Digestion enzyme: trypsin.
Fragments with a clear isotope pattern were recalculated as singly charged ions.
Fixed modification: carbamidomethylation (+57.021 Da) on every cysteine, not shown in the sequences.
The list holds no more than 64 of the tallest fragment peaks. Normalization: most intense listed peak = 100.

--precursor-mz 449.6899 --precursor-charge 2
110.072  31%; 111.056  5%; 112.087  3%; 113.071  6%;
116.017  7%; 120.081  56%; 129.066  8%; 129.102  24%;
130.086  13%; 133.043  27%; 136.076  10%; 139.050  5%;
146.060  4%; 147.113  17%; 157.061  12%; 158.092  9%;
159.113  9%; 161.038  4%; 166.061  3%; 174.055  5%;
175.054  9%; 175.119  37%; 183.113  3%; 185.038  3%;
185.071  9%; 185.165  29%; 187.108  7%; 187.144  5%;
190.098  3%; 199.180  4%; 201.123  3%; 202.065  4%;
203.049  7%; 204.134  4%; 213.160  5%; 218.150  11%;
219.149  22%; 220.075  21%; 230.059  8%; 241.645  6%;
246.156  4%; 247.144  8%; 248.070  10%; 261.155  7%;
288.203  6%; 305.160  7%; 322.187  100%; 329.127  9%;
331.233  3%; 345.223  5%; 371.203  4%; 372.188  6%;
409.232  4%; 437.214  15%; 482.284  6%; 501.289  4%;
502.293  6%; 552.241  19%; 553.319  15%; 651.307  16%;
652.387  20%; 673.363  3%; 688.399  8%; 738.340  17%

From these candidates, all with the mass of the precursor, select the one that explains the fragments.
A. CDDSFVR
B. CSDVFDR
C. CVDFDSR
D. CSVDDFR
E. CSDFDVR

Best fit: D

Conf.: 99%
Fragment matches: 112.087 imm. R-NH3, 120.081 imm. F, 133.043 a1, 158.092 y1-NH3, 159.113 internal SV-CO, 175.119 y1, 187.108 internal SV, 220.075 a2, 230.059 b2-H2O, 248.070 b2, 305.160 y2-NH3, 322.187 y2, 329.127 b3-H2O, 437.214 y3, 552.241 y4, 651.307 y5, 738.340 y6